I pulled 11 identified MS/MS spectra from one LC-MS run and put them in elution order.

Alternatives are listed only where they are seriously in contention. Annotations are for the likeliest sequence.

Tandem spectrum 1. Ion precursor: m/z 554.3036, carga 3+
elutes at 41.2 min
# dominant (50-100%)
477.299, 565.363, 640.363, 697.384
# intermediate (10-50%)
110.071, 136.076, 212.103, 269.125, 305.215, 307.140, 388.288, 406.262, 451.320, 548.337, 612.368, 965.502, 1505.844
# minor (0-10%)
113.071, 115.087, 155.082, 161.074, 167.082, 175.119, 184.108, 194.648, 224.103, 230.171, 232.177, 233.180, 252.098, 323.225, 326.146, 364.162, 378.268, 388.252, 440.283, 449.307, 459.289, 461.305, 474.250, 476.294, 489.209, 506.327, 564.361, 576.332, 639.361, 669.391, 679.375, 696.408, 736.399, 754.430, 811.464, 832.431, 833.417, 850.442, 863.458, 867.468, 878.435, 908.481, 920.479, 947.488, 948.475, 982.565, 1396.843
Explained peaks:
- 136.076: imm Y
- 155.082: internal-GP
- 184.108: internal-PN-CO
- 212.103: internal-PN
- 269.125: internal-GPN
- 305.215: cleaved tag
- 326.146: internal-GPNG
- 378.268: a1
- 406.262: b1
- 449.307: a2
- 451.320: y1
- 459.289: b2-H2O
- 474.250: y6-NH3²⁺
- 477.299: b2
- 548.337: y2-NH3
- 565.363: y2
- 612.368: a3
- 640.363: b3
- 669.391: a4
- 679.375: b4-H2O
- 696.408: y3
- 697.384: b4
- 736.399: y4-NH3
- 850.442: y5-NH3
- 867.468: y5
- 908.481: b6
- 947.488: b7-H2O
- 948.475: b7-NH3
- 965.502: b7
Rank 1: [TMTpro]-TAYGPNGMNK[TMTpro] - 99%
Bond coverage: 9 of 9
Source protein: T-complex protein 1 subunit theta (Cct8, D4ACB8)
Location: 45-54
Species: Rattus norvegicus
Stretches of unproven order: none

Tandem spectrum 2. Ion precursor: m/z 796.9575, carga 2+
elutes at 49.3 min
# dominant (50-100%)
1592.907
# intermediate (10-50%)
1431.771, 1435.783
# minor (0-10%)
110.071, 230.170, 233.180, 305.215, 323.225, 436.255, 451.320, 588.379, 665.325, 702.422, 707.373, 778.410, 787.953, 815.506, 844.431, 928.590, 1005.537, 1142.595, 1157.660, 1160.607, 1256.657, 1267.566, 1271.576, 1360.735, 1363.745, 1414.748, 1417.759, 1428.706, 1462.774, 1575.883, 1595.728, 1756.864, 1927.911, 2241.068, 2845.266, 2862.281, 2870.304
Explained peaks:
- 110.071: imm H
- 305.215: cleaved tag
- 436.255: b1
- 451.320: y1
- 588.379: y2
- 665.325: b3
- 702.422: y3
- 778.410: b4
- 787.953: parent-H2O²⁺
- 815.506: y4
- 928.590: y5
- 1005.537: b6
- 1142.595: b7
- 1157.660: y7
- 1592.907: parent
Rank 1: [TMTpro]-MNDILNHK[TMTpro] - 99%
Bond coverage: 6 of 7
Source protein: Bleomycin hydrolase (Blmh, P70645)
Location: 177-184
Species: Rattus norvegicus
Stretches of unproven order: N2-D3

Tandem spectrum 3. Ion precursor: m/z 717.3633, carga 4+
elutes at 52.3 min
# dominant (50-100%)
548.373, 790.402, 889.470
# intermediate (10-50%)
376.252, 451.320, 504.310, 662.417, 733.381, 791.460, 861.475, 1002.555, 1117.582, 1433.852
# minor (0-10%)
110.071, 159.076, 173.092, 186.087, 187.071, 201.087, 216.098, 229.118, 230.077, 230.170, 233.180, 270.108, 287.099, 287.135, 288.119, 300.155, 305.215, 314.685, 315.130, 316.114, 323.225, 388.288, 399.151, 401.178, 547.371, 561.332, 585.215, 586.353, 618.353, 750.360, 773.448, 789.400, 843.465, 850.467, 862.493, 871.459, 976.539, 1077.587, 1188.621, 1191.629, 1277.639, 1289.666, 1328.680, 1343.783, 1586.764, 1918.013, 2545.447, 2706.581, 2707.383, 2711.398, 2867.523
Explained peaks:
- 159.076: internal-TG
- 173.092: internal-AT
- 186.087: internal-QG
- 187.071: internal-DA
- 201.087: internal-EA
- 216.098: internal-NT
- 229.118: internal-LD
- 230.077: internal-GGD
- 270.108: internal-DAT-H2O
- 287.099: internal-GGDG
- 287.135: internal-ANT
- 288.119: internal-DAT
- 300.155: internal-LDA
- 305.215: cleaved tag
- 315.130: internal-EAN
- 316.114: internal-GEE
- 376.252: b1
- 401.178: internal-ANTN
- 451.320: y1
- 504.310: b2
- 548.373: y2
- 561.332: b3
- 618.353: b4
- 662.417: y3
- 733.381: b5
- 773.448: y4-H2O
- 790.402: b6
- 791.460: y4
- 861.475: a7
- 862.493: y5
- 871.459: b7-H2O
- 889.470: b7
- 976.539: y6
- 1002.555: b8
- 1077.587: y7
- 1117.582: b9
- 1188.621: b10
- 1191.629: y8
- 1289.666: b11
- 1328.680: b12-H2O
- 1586.764: b14-H2O
Rank 1: [TMTpro]-AQGGDGVLDATGEEANTNAENPK[TMTpro] - 99%
Bond coverage: 19 of 22
Source protein: RNA helicase (Dhx57, A0A0G2JZH9)
Location: 1289-1311
Species: Rattus norvegicus
Stretches of unproven order: G12-A15

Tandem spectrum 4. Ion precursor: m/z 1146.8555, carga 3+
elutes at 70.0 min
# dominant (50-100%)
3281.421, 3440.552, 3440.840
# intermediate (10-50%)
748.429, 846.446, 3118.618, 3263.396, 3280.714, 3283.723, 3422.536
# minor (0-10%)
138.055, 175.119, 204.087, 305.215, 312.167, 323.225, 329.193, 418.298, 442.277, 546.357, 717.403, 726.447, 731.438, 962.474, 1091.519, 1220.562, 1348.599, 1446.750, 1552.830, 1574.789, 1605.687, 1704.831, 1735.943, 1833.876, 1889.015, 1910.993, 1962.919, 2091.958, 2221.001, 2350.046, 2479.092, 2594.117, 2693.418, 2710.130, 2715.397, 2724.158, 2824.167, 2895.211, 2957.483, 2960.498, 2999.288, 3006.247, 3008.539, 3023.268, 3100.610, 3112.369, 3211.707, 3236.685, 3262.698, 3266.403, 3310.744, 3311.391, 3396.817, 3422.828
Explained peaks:
- 175.119: y1
- 305.215: cleaved tag
- 312.167: y3-NH3
- 329.193: y3
- 418.298: b1
- 442.277: y4
- 546.357: b2
- 717.403: y6
- 731.438: b4
- 846.446: y7
- 1348.599: y11
- 1574.789: b10
Rank 1: [TMTpro]-LQANWNREEEEEEEEEEDEFQIPGR - 90%
Bond coverage: 10 of 24
Source protein: Spartin (Spart, E9PT90)
Location: 340-364
Species: Rattus norvegicus
Stretches of unproven order: A3-N4, W5-E10, E15-D18, F20-Q21, P23-G24

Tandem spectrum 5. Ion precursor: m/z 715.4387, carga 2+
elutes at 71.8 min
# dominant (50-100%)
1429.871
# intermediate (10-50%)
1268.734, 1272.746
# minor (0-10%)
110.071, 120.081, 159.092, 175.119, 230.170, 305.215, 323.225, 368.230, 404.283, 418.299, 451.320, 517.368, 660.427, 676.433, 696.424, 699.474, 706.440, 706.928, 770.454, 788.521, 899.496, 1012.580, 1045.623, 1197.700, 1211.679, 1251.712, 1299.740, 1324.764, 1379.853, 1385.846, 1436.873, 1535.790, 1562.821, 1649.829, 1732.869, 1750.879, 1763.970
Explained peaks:
- 175.119: y1
- 305.215: cleaved tag
- 368.230: y3-NH3
- 418.299: b1
- 660.427: b3
- 706.440: parent-H2O²⁺
- 706.928: parent-NH3²⁺
- 770.454: y7
- 899.496: y8
- 1012.580: y9
- 1045.623: b7
- 1429.871: parent
Rank 1: [TMTpro]-ILEINGTPIR - 90%
Bond coverage: 5 of 9
Source protein: LIM domain kinase 1 (Limk1, P53669)
Location: 223-232
Species: Rattus norvegicus
Stretches of unproven order: I4-T7, P8-I9

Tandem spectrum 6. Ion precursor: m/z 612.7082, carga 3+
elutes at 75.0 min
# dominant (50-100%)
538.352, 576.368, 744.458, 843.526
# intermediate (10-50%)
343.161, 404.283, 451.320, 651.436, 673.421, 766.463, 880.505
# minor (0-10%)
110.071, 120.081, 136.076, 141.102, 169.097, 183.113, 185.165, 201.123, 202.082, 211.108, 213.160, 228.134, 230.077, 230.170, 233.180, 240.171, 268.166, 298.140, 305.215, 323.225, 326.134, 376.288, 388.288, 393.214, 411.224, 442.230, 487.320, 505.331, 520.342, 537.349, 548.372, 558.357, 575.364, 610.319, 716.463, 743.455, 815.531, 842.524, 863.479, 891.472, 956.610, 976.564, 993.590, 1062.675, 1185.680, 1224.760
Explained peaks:
- 141.102: internal-AP-CO
- 169.097: internal-AP
- 183.113: internal-IS-H2O
- 185.165: internal-VL-CO
- 201.123: internal-IS
- 202.082: internal-ND-CO
- 213.160: internal-VL
- 228.134: internal-LN
- 230.077: internal-ND
- 268.166: internal-PAV
- 305.215: cleaved tag
- 343.161: internal-LND
- 376.288: a1
- 404.283: b1
- 442.230: internal-VLND
- 451.320: y1
- 487.320: b2-H2O
- 505.331: b2
- 520.342: y2-H2O
- 538.352: y2
- 548.372: a3
- 558.357: b3-H2O
- 576.368: b3
- 610.319: internal-PAVLND
- 651.436: y3
- 673.421: b4
- 716.463: a5
- 744.458: b5
- 766.463: y4
- 815.531: a6
- 843.526: b6
- 863.479: y5-NH3
- 880.505: y5
- 956.610: b7
- 976.564: y6-NH3
- 993.590: y6
- 1185.680: b9
Rank 1: [TMTpro]-VTAPAVLNDISK[TMTpro] - 99%
Bond coverage: 11 of 11
Source protein: Proline-rich coiled-coil 2C (Prrc2c, A0ABK0LXS5)
Location: 1960-1971
Species: Rattus norvegicus
Stretches of unproven order: none

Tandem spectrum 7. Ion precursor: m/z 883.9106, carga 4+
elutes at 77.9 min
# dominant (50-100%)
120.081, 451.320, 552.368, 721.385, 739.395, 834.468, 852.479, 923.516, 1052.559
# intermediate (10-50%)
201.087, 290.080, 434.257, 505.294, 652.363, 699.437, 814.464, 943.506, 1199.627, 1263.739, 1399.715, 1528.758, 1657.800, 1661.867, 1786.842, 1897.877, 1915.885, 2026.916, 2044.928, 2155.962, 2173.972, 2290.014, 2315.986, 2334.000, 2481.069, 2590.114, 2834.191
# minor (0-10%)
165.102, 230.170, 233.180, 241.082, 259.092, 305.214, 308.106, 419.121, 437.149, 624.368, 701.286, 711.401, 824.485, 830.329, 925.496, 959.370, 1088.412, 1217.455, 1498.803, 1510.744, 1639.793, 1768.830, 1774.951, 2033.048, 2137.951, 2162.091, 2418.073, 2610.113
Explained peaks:
- 120.081: imm F
- 201.087: internal-AE
- 241.082: internal-EE-H2O
- 259.092: internal-EE
- 290.080: internal-C[Carbamidomethyl]E
- 305.214: cleaved tag
- 308.106: internal-FC[Carbamidomethyl]
- 419.121: internal-C[Carbamidomethyl]EE
- 434.257: b1
- 437.149: internal-EFC[Carbamidomethyl]
- 451.320: y1
- 505.294: b2
- 552.368: y2
- 624.368: a3
- 652.363: b3
- 699.437: y3
- 711.401: a4
- 721.385: b4-H2O
- 739.395: b4
- 814.464: y4
- 824.485: a5
- 834.468: b5-H2O
- 852.479: b5
- 923.516: b6
- 925.496: y5-H2O
- 943.506: y5
- 1052.559: b7
- 1199.627: b8
- 1399.715: y9
- 1510.744: y10-H2O
- 1528.758: y10
- 1639.793: y11-H2O
- 1657.800: y11
- 1768.830: y12-H2O
- 1786.842: y12
- 1897.877: y13-H2O
- 1915.885: y13
- 2026.916: y14-H2O
- 2044.928: y14
- 2155.962: y15-H2O
- 2173.972: y15
- 2290.014: b16
- 2315.986: y16-H2O
- 2334.000: y16
- 2418.073: b17
- 2481.069: y17
- 2590.114: b19
- 2610.113: y18
- 2834.191: b21
Rank 1: [TMTpro]-EAFSLAEFC[Carbamidomethyl]EEEEEERQGDEDFTK[TMTpro] - 99%
Bond coverage: 22 of 23
Source protein: Family with sequence similarity 114, member A2 (Fam114a2, A0ABK0LAK6)
Location: 286-309
Species: Rattus norvegicus
Stretches of unproven order: G18-D19

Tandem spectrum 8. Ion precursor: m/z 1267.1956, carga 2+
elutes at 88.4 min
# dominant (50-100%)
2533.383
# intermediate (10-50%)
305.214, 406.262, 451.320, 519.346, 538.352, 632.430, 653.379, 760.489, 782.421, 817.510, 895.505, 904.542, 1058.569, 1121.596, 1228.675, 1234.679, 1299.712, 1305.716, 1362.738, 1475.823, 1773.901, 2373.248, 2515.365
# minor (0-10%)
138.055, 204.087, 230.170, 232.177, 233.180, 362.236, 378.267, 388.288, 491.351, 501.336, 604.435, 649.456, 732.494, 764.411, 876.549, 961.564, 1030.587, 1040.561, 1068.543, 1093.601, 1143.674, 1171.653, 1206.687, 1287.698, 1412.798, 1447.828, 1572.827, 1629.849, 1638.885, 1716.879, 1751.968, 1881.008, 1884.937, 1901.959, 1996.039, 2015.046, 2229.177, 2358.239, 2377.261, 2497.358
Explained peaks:
- 305.214: cleaved tag
- 378.267: a1
- 406.262: b1
- 451.320: y1
- 491.351: a2
- 501.336: b2-H2O
- 519.346: b2
- 538.352: y2
- 604.435: a3
- 632.430: b3
- 653.379: y3
- 732.494: a4
- 760.489: b4
- 764.411: y4-H2O
- 782.421: y4
- 817.510: b5
- 876.549: a6
- 895.505: y5
- 904.542: b6
- 961.564: b7
- 1040.561: y6-H2O
- 1058.569: y6
- 1093.601: a8
- 1121.596: b8
- 1171.653: y7
- 1206.687: a9
- 1228.675: y8
- 1234.679: b9
- 1287.698: b10-H2O
- 1299.712: y9
- 1305.716: b10
- 1362.738: b11
- 1412.798: y10
- 1447.828: a12
- 1475.823: b12
- 1572.827: y11
- 1629.849: y12
- 1638.885: b13
- 1716.879: y13
- 1751.968: b14
- 1773.901: y14
- 1881.008: b15
- 1884.937: y15-NH3
- 1901.959: y15
- 1996.039: b16
- 2015.046: y16
- 2533.383: parent
Rank 1: [TMTpro]-TLLQGSGC[Carbamidomethyl]LAGIYLEDSK[TMTpro] - 99%
Bond coverage: 17 of 17
Stretches of unproven order: none

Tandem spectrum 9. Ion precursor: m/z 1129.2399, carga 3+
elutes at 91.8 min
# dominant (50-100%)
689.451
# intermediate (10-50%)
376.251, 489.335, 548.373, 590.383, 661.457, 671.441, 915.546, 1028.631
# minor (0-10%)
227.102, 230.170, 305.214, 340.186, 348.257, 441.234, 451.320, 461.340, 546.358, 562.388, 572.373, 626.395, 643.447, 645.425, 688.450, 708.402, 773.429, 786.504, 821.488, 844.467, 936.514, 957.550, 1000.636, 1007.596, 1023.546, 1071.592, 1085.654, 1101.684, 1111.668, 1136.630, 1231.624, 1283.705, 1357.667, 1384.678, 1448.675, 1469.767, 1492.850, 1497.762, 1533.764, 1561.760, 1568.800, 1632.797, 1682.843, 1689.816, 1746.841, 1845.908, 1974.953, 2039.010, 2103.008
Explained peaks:
- 305.214: cleaved tag
- 348.257: a1
- 376.251: b1
- 451.320: y1
- 461.340: a2
- 489.335: b2
- 548.373: y2
- 626.395: b3
- 708.402: y3
- 773.429: b4
- 821.488: y4
- 844.467: b5
- 936.514: y5
- 957.550: b6
- 1007.596: b7-CH4SO
- 1023.546: y6
- 1071.592: b7
- 1136.630: y7
- 1231.624: b8
- 1283.705: y8
- 1384.678: b10-CH4SO
- 1448.675: b10
- 1497.762: b11-CH4SO
- 1533.764: a11
- 1561.760: b11
- 1568.800: b12-CH4SO
- 1632.797: b12
- 1682.843: b14-CH4SO
- 1689.816: b13
- 1746.841: b14
- 1845.908: b15
- 1974.953: b16
- 2039.010: b17-CH4SO
- 2103.008: b17
Rank 1: [TMTpro]-AIHM[Oxidation]ALNC[Carbamidomethyl]C[Carbamidomethyl]GIAGGVEQFISDIC[Carbamidomethyl]PK[TMTpro] - 99%
Bond coverage: 23 of 24
Stretches of unproven order: C9-G10

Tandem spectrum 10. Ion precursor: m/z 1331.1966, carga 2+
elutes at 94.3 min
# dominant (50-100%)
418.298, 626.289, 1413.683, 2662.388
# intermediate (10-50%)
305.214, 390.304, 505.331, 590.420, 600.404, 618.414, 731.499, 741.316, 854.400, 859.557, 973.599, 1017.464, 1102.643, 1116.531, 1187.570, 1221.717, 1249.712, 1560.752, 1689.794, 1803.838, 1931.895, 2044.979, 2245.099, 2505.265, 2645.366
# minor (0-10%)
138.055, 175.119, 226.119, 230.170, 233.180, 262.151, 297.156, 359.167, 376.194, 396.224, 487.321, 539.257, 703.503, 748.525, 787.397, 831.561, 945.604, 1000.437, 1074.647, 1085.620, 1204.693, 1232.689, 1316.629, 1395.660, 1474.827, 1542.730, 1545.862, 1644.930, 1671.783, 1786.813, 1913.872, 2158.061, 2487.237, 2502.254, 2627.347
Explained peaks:
- 175.119: y1
- 226.119: internal-PQ
- 262.151: y2
- 297.156: internal-PQA
- 305.214: cleaved tag
- 359.167: y3-NH3
- 376.194: y3
- 390.304: a1
- 396.224: internal-PQAV
- 418.298: b1
- 487.321: b2-H2O
- 505.331: b2
- 539.257: y4
- 590.420: a3
- 600.404: b3-H2O
- 618.414: b3
- 626.289: y5
- 703.503: a4
- 731.499: b4
- 741.316: y6
- 831.561: a5
- 854.400: y7
- 859.557: b5
- 945.604: a6
- 973.599: b6
- 1000.437: y8-NH3
- 1017.464: y8
- 1074.647: a7
- 1085.620: b7-NH3
- 1102.643: b7
- 1116.531: y9
- 1187.570: y10
- 1221.717: a8
- 1232.689: b8-NH3
- 1249.712: b8
- 1395.660: y12-NH3
- 1474.827: b10
- 1542.730: y13-NH3
- 1545.862: b11
- 1644.930: b12
- 1913.872: y16-NH3
Rank 1: [TMTpro]-ISLLQNEFPQAVYIDSYNSR - 99%
Bond coverage: 18 of 19
Source protein: NADH dehydrogenase [ubiquinone] 1 alpha subcomplex assembly factor 3 (Ndufaf3, O08776)
Location: 48-67
Species: Rattus norvegicus
Stretches of unproven order: P9-Q10

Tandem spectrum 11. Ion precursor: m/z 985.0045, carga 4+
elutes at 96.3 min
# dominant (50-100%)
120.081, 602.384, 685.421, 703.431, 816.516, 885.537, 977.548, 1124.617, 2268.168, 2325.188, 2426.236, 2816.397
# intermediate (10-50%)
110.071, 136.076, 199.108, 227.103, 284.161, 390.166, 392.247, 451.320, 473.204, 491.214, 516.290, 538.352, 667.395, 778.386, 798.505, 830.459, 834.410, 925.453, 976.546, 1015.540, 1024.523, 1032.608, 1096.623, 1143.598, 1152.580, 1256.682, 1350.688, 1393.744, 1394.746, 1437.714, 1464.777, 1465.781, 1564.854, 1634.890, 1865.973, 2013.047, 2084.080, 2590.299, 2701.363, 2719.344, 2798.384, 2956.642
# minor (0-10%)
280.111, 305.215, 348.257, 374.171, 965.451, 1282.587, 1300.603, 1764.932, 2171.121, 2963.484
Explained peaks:
- 110.071: imm H
- 120.081: imm F
- 136.076: imm Y
- 305.215: cleaved tag
- 374.171: internal-FPE
- 390.166: internal-PEY
- 392.247: b1
- 451.320: y1
- 491.214: internal-PEYT
- 538.352: y2
- 602.384: b3
- 667.395: y3
- 685.421: b4-H2O
- 703.431: b4
- 798.505: b5-H2O
- 816.516: b5
- 830.459: y4
- 976.546: b6
- 1015.540: y6
- 1143.598: y7
- 1256.682: y8
- 1393.744: y9
- 1464.777: y10
- 1634.890: y12
Rank 1: [TMTpro]-SPLTIC[Carbamidomethyl]FPEYTGPSAFTEAVAHIQGQYESK[TMTpro] - 99%
Bond coverage: 15 of 29
Source protein: Isoform Alpha-2 of Guanine nucleotide-binding protein G(o) subunit alpha (Gnao1, P59215-2)
Location: 282-311
Species: Rattus norvegicus
Stretches of unproven order: P2-L3, F7-E18, A19-V20, G25-Q26

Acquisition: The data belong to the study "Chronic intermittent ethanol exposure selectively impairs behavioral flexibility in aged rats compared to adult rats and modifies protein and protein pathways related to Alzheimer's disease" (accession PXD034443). The sample was sourced from Rattus norvegicus. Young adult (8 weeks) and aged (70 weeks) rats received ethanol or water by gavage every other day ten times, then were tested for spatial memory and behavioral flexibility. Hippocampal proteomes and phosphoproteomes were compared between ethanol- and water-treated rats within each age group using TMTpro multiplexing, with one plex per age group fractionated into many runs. Recorded for this sample: material: hippocampus; time: aged (70 weeks old at start); tmt mix: ethanol gavage and water gavage rats; fraction: 9. Digest: trypsin. Measurements were performed with Q Exactive HF as the instrument.